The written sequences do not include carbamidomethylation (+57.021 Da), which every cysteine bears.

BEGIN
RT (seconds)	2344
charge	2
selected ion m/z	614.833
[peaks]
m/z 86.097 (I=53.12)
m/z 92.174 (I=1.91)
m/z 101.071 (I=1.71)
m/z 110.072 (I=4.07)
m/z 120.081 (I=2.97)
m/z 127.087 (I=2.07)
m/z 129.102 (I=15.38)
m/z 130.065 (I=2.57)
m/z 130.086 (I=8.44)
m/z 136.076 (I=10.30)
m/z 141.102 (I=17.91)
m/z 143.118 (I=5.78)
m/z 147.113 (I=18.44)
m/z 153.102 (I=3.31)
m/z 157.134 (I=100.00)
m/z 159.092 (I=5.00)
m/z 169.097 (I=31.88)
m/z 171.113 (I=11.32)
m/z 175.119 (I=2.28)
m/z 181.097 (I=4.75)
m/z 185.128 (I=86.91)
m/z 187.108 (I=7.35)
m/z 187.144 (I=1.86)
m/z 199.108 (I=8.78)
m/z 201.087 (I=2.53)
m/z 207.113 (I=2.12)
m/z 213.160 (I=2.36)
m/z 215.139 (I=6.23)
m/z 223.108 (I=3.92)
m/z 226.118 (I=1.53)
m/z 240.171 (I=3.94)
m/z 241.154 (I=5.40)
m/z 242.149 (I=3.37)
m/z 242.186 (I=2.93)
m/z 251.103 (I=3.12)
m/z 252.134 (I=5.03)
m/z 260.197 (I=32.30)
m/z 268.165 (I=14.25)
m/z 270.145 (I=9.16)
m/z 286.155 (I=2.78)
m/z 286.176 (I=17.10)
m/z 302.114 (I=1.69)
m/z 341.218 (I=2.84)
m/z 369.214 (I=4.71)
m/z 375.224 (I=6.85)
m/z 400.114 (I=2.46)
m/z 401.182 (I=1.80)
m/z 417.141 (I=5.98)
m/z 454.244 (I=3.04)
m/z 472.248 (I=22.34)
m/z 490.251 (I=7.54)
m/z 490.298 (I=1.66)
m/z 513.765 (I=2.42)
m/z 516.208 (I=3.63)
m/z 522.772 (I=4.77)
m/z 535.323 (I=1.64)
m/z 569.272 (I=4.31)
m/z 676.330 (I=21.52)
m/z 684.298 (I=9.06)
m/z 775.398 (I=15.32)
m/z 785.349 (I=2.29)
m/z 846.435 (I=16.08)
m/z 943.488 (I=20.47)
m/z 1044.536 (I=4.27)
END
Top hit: AITPAVWDDLK - near certain
Monoisotopic mass: 1227.6499 Da
Share of listed intensity explained: 89%
Backbone bonds with an ion: 9 of 10
Source protein: Phosphoenolpyruvate carboxykinase (ATP) (pckA, B6EGP7)
Position in protein: 96-106
Residues whose order the peaks leave open: A1-I2
Ions assigned: 147.113: y1, 260.197: y2, 375.224: y3, 490.251: y4, 676.330: y5, 775.398: y6, 846.435: y7, 943.488: y8, 472.248: y8²⁺, 1044.536: y9, 522.772: y9²⁺, 185.128: b2, 286.176: b3, 129.102: y1-H2O, 130.086: y1-NH3, 242.186: y2-H2O, 513.765: y9-H2O²⁺, 268.165: b3-H2O, 535.323: b6-H2O, 157.134: a2, 141.102: internal-PA-CO, 143.118: internal-AV-CO, 169.097: internal-PA, 171.113: internal-AV, 181.097: internal-TP-H2O, 187.144: internal-IT-CO, 199.108: internal-TP, 215.139: internal-IT, 252.134: internal-TPA-H2O, 270.145: internal-TPA, 286.155: internal-VW, 302.114: internal-WD, 369.214: internal-TPAV, 401.182: internal-VWD, 417.141: internal-WDD, 454.244: internal-PAVW, 516.208: internal-VWDD, 569.272: internal-PAVWD, 684.298: internal-PAVWDD, 86.097: immonium L/I, 159.092: immonium W

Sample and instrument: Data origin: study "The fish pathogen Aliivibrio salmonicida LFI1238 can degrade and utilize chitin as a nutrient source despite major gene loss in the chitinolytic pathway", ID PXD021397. The sample comes from Aliivibrio salmonicida LFI1238. Sample details: strain: LFI1238; medium: minimal medium with 1% beta-chitin as sole carbon source; time: mid-exponential phase. Proteolysis: trypsin. Instrument = Q Exactive; fragmentation = HCD.